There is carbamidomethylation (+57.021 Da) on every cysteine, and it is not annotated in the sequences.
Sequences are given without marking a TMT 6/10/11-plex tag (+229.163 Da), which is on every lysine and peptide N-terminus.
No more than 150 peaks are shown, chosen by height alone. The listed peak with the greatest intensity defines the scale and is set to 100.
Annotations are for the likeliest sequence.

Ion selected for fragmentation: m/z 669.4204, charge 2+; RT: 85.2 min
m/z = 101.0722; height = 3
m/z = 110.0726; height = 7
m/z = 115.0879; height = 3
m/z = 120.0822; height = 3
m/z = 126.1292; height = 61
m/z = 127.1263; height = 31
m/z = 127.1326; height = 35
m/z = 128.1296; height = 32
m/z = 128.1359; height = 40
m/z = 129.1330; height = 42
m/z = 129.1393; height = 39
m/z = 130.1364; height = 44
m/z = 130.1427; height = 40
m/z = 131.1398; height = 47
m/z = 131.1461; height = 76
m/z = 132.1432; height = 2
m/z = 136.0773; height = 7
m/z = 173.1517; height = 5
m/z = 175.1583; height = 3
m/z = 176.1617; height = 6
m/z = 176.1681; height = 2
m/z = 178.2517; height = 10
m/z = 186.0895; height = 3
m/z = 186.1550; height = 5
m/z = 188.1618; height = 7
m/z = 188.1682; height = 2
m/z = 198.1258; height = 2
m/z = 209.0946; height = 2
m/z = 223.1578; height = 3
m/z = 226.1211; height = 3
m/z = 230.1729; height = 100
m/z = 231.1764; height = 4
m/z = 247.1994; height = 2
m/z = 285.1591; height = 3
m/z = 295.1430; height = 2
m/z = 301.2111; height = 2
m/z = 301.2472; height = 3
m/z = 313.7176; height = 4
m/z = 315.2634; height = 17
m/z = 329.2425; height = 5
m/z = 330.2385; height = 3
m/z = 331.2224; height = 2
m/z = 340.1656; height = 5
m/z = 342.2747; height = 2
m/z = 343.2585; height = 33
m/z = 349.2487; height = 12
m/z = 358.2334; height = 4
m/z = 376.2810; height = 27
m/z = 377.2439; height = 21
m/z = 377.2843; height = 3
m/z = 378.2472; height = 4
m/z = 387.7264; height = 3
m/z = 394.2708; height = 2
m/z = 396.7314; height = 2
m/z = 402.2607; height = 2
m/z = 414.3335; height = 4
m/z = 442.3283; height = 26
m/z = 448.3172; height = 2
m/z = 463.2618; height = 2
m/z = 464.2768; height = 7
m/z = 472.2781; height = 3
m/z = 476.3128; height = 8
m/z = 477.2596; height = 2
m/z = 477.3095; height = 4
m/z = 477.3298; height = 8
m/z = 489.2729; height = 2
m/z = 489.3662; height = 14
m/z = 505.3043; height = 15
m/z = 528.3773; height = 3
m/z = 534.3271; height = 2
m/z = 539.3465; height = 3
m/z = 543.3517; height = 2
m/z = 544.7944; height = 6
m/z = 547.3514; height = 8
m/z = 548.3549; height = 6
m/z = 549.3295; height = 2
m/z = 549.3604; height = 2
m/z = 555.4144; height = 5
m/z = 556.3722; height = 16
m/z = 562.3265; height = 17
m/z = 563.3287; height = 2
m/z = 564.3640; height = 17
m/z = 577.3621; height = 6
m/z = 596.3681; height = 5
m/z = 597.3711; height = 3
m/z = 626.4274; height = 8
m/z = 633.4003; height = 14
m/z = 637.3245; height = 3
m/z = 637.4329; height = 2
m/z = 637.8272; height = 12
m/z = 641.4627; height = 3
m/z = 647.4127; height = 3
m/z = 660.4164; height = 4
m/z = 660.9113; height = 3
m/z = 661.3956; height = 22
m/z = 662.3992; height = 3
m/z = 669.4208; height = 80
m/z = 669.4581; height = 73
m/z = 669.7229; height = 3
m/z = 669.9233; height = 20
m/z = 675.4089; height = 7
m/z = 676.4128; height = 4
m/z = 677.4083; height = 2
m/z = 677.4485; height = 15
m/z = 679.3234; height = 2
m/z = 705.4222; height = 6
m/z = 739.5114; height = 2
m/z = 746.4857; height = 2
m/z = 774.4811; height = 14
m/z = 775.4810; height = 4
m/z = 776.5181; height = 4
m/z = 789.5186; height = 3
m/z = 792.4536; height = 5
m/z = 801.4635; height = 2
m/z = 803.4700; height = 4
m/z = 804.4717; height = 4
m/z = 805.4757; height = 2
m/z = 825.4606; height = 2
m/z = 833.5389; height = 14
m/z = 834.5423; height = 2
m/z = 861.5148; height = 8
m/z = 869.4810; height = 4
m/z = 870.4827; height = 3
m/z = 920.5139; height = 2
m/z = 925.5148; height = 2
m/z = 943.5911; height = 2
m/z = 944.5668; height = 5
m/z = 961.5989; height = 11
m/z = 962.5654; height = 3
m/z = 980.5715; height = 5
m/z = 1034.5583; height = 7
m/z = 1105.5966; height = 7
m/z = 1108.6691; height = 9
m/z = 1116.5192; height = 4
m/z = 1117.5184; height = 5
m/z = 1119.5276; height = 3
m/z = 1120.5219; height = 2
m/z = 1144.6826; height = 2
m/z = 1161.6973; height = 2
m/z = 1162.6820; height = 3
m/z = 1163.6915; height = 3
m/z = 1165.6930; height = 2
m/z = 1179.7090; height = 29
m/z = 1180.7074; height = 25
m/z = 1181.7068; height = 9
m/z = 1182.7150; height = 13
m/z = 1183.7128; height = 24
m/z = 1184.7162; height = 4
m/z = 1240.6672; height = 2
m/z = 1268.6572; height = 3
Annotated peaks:
- 376.2810: y1
- 477.3298: y2
- 564.3640: y3
- 677.4485: y4
- 776.5181: y5
- 833.5389: y6
- 961.5989: y7
- 377.2439: b1
- 505.3043: b2
- 562.3265: b3
- 661.3956: b4
- 774.4811: b5
- 861.5148: b6
- 962.5654: b7
- 943.5911: y7-H2O
- 944.5668: y7-NH3
- 349.2487: a1
- 477.3095: a2
- 534.3271: a3
- 633.4003: a4
- 746.4857: a5
- 660.4164: p-H2O(2+)
- 669.4208: p(2+)
- 285.1591: internal QGV
- 101.0722: Imm-Q
- 120.0822: Imm-F
- 230.1729: whole tag
- 126.1292: reporter
- 127.1263: reporter
- 127.1326: reporter
- 128.1296: reporter
- 128.1359: reporter
- 129.1330: reporter
- 129.1393: reporter
- 130.1364: reporter
- 130.1427: reporter
- 131.1398: reporter
- 131.1461: reporter
- 132.1432: reporter iso1
- 231.1764: whole tag iso1
- 377.2843: y1 iso1
- 378.2472: b1 iso1
- 563.3287: b3 iso1
- 662.3992: b4 iso1
- 669.9233: p(2+) iso1
- 775.4810: b5 iso1
- 834.5423: y6 iso1
Match: FQGVLSTK
Probability: 99%
Mods: only the fixed ones | Formula: C56[13C]8H106N12[15N]2O16 | Error: +10.6 ppm | Bonds covered: 7 of 7 | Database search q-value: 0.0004 | From protein: Imidazoleglycerol-phosphate dehydratase (hisB, Q24QJ2) | Residues: 186-193 | Order taken from the database: none

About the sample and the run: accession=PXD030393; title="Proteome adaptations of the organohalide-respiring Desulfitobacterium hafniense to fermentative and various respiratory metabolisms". Sample source (organism): Desulfitobacterium hafniense DCB-2. Peptides were generated by digestion with trypsin. Note that the data were acquired on Orbitrap Fusion Lumos with HCD fragmentation.